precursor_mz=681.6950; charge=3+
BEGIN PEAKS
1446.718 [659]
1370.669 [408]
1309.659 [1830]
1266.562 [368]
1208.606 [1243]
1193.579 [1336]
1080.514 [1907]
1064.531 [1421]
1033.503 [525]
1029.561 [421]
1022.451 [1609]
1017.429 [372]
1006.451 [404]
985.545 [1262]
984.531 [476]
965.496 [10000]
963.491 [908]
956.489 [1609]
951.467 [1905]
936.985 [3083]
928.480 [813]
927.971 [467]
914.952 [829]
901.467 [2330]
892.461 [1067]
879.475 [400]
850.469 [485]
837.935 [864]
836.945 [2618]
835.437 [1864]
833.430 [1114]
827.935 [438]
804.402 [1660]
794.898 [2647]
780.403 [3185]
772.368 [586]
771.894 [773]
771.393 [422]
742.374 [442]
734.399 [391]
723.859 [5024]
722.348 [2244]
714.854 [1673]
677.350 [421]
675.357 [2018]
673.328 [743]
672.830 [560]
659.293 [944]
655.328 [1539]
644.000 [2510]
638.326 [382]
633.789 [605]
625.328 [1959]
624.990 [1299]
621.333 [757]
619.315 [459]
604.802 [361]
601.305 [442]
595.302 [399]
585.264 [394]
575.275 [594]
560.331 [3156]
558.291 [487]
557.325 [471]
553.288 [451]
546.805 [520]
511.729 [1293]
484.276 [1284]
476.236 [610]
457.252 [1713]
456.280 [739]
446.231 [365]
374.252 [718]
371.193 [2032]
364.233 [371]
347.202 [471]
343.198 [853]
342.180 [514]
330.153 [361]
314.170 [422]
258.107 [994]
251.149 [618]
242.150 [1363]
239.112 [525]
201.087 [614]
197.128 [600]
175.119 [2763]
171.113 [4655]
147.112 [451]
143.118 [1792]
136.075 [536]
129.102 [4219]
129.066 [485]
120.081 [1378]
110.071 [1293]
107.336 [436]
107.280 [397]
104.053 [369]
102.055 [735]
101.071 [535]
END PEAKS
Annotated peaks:
101.071 internal-GA-CO
102.055 Imm-E
110.071 Imm-H
120.081 Imm-F
129.066 internal-GA
143.118 a2
171.113 b2
175.119 y1
201.087 internal-AE
239.112 internal-HT
242.150 b3
251.149 internal-LH
258.107 internal-GAE
314.170 internal-AEL
343.198 a4
364.233 internal-LLH
371.193 b4
374.252 y3
456.280 a5
476.236 y7^2+
484.276 b5
546.805 b10^2+
560.331 y4
604.802 y9^2+
624.990 y15^3+
625.328 y15^3+ isotope
644.000 y16^3+
655.328 y10^2+
675.357 y5
714.854 y11-H2O^2+
723.859 y11^2+
742.374 b13^2+
771.393 y12-H2O^2+
771.894 y12-NH3^2+
780.403 y12^2+
804.402 y6
827.935 y13-H2O^2+
836.945 y13^2+
892.461 y14-H2O^2+
901.467 y14^2+
927.971 y15-H2O^2+
928.480 y15-H2O^2+ isotope
936.985 y15^2+
951.467 y7
956.489 y16-H2O^2+
965.496 y16^2+
1080.514 y8
1208.606 y9
1309.659 y10
1446.718 y11
Call: LGAELLHTKEFEDWAKR
Probability: 0.99
Mods: none
Calculated monoisotopic mass: 2042.0585 Da
Intensity explained: 67%
Cleavages seen: 15 of 16
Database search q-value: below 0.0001
Protein match: Uncharacterized protein (Amuc_1034, B2UQX5)

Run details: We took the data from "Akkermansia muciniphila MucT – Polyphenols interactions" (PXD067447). The sample comes from Akkermansia muciniphila ATCC BAA-835. Sample conditions: strain: MucT (ATCC BAA-835); material: cells; medium: basal medium; treatment: vehicle control; time: 21 h. Digestion: trypsin. Fragment spectra were generated by HCD and measured on Orbitrap Exploris 480.